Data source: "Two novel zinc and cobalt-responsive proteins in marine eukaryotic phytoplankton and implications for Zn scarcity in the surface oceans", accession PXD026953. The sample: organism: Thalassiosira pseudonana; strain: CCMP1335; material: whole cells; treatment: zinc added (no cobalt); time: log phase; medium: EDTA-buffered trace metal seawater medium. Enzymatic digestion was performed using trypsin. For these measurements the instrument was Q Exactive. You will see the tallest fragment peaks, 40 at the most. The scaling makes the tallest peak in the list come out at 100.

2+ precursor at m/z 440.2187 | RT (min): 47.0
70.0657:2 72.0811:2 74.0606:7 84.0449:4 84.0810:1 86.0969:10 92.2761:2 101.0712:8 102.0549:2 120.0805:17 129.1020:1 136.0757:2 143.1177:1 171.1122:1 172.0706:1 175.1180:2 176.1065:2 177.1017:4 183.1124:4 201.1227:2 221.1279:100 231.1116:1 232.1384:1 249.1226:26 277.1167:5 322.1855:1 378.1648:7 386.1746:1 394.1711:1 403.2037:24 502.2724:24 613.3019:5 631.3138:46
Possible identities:
#1 TFEVGNGR, probability 0.99
Modifications: none
Formula: C37H58N12O13
Monoisotopic mass: 878.4246 Da
Bond coverage: 5 of 7
Precursor neutral mass: 878.423 Da
Order taken from the database: T1-F2, G5-N6
Annotated peaks:
70.0657 2 unknown
72.0811 2 imm. V
74.0606 7 a1
84.0449 4 imm. E-H2O
84.0810 1 unknown
86.0969 10 unknown
92.2761 2 unknown
101.0712 8 unknown
102.0549 2 imm. E
120.0805 17 imm. F
129.1020 1 unknown
136.0757 2 unknown
143.1177 1 unknown
171.1122 1 unknown
172.0706 1 internal GN
175.1180 2 y1
176.1065 2 unknown
177.1017 4 unknown
183.1124 4 unknown
201.1227 2 unknown
221.1279 100 a2
231.1116 1 b2-H2O
232.1384 1 y2
249.1226 26 b2
277.1167 5 internal FE
322.1855 1 unknown
378.1648 7 b3
386.1746 1 y4-NH3
394.1711 1 unknown
403.2037 24 y4
502.2724 24 y5
613.3019 5 y6-H2O
631.3138 46 y6